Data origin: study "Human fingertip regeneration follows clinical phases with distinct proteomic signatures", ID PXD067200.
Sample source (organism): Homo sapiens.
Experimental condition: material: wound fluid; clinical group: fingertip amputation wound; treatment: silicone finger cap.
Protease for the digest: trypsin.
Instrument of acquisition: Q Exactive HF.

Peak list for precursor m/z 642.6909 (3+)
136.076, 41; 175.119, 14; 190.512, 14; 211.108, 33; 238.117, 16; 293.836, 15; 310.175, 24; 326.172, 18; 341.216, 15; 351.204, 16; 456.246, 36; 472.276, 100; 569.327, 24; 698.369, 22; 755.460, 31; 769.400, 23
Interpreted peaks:
y(4)	472.28
y(7)	755.46
b(4)	456.25
b(5)	569.33
b(6)	698.37
b(7)	769.40
b(2)-18	211.11
b(3)-18	310.18
int. PVE	326.17
int. VQL	341.22
Putative peptide: [+42.0106]-VSVQLEASPAFLAVPVEK
Est. probability: 40%
Competing matches: none of these - 60%